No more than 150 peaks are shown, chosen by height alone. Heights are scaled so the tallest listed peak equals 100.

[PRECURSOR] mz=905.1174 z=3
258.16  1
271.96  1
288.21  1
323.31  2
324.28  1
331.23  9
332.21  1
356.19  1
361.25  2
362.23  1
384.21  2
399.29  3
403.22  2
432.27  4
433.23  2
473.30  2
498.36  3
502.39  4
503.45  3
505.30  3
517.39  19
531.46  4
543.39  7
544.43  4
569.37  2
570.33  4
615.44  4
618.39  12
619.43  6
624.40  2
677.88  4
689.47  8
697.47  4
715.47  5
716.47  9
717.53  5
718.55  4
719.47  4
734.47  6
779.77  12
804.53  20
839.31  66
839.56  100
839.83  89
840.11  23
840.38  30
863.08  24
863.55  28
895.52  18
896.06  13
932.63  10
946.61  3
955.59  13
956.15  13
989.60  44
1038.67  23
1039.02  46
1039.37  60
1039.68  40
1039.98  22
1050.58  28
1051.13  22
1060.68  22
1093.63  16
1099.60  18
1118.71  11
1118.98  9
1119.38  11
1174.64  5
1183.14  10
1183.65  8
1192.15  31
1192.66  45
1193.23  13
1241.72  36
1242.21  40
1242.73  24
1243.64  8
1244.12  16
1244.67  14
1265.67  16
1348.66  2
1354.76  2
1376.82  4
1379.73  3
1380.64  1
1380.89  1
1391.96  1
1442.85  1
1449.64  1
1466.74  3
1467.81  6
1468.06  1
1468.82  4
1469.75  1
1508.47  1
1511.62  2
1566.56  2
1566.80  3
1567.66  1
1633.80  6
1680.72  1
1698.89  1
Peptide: VLDERTAGGWPTALDAAGQDATWVGR (confident)
Mods: none | Theoretical neutral mass: 2712.3256 Da | Mass error: +1.8 ppm | Explained intensity: 28% | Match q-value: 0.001 | Protein's organism: Acidithiobacillus caldus
Annotation: y9+ 989.60 | b21-H2O++ 1039.68 | b24++ 1241.72 | b23++ 1192.15 | b17++ 863.08 | y10+ 1060.68 | y21++ 1051.13 | y7+ 804.53 | y4+ 517.39 | b12-H2O+ 1265.67 | b19++ 955.59 | y5+ 618.39 | y8+ 932.63 | b23-H2O++ 1183.14 | y3+ 331.23 | y6+ 689.47 | b10++ 543.39 | b14++ 734.47 | b14+ 1467.81 | y5+ M+1 619.43 | b6-NH3+ 697.47 | b13++ 677.88 | b19-H2O++ 946.61 | b13+ 1354.76

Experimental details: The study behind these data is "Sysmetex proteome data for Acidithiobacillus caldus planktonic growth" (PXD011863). The origin of the sample is Acidithiobacillus caldus. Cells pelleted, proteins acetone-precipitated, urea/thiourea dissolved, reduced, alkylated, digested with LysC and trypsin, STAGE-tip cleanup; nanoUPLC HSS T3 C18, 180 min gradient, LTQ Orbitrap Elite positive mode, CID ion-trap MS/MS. The sample: material: planktonic cells. Digestion protease: trypsin. Which instrument? LTQ Orbitrap Elite. Fragment tolerance: 0.5 m/z.